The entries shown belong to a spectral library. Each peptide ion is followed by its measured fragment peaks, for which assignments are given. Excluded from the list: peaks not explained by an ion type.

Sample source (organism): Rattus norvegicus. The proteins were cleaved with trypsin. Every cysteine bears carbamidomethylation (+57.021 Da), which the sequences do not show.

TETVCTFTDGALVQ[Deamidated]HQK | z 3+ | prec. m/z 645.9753
(101.0713,19%) = immonium Q; (102.0552,11%) = immonium E; (110.0716,28%) = immonium H; (120.0809,64%) = immonium F; (133.0431,31%) = immonium C(cam); (173.1284,48%) = int. TV-CO; (201.1233,16%) = int. TV; (203.1026,100%) = a2;
(213.0870,12%) = b2-H2O; (231.0975,67%) = b2; (234.0903,22%) = int. CT-CO; (244.0747,16%) = int. CT-H2O; (258.1444,13%) = y2-NH3; (262.0854,19%) = int. CT; (266.1248,21%) = int. HQ; (267.1085,10%) = int. Q[Deamidated]H;
(275.1713,15%) = y2; (314.1344,34%) = b3-H2O; (332.1448,20%) = b3; (412.2302,38%) = y3; (541.2730,29%) = y4; (640.3412,22%) = y5; (753.4261,18%) = y6; (881.4826,18%) = y8;
(996.5088,13%) = y9; (1097.5602,14%) = y10; (1244.6281,10%) = y11; (1245.6287,12%) = y11 13C
Match confidence: almost certain, 99%